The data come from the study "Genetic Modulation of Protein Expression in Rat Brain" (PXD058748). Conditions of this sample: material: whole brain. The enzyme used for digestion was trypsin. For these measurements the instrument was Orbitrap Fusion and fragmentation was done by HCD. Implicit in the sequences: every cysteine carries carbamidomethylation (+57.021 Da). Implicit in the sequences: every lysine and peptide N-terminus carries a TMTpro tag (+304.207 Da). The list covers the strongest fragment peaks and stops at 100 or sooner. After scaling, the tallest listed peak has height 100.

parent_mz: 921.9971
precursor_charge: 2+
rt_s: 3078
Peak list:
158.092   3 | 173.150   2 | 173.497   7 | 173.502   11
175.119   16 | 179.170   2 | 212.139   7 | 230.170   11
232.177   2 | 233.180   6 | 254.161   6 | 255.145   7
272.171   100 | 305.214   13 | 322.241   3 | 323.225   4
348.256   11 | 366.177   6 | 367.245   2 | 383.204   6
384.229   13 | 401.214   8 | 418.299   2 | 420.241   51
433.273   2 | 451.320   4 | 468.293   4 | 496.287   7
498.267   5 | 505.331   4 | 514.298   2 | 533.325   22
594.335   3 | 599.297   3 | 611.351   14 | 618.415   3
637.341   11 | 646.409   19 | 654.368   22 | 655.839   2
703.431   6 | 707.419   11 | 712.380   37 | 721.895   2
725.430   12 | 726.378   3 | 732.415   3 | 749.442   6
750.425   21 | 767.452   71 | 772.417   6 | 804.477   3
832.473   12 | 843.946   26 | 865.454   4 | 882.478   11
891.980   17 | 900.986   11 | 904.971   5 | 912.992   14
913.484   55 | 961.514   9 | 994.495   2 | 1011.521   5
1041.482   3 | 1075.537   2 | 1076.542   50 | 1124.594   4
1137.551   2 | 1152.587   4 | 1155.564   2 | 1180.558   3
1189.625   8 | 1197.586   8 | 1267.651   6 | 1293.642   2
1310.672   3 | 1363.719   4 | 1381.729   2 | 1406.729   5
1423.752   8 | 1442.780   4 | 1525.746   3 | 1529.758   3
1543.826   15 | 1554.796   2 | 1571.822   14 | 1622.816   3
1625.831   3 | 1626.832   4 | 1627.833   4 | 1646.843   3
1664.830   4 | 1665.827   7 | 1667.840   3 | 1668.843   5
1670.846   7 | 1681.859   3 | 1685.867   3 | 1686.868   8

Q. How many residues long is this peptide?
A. The peptide has 13 residues.

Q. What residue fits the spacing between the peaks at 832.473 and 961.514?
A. Observed 129.041, residue mass 129.043, matched to glutamate (E).

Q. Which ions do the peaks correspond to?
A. y1 +R = 175.119; y2 +P = 272.171; y3 +E = 401.214; y5 +PR = 654.368; y6 +I = 767.452; y6^2 = 384.229; y7 +D = 882.478; y8 +E = 1011.521; y10 +GE = 1197.586; y10^2 = 599.297; y11 +L = 1310.672; y11^2 = 655.839; y12 +L = 1423.752; y12^2 = 712.380; b1 +D = 420.241; b2 +L = 533.325; b3 +L = 646.409; b4 +G = 703.431; b5 +E = 832.473; b6 +E = 961.514; b7 +D = 1076.542; b8 +I = 1189.625; b10 +PR = 1442.780; b10^2 = 721.895; b11 +E = 1571.822; y1-17 = 158.092; y2-18 = 254.161; y2-17 = 255.145; y3-18 = 383.204; y5-17 = 637.341; y6-18 = 749.442; y6-17 = 750.425; y7-17 = 865.454; y8-17 = 994.495; y10-17 = 1180.558; y11-17 = 1293.642; y12-17 = 1406.729; b11-17 = 1554.796; a2 = 505.331; a3 = 618.415; a5 = 804.477; a11 = 1543.826; precursor-18^2 = 912.992; precursor-17^2 = 913.484; IPR internal = 367.245; IPRE internal = 496.287; intact tag = 305.214

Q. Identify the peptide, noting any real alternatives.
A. DLLGEEDIPREPR
Match probability: 99%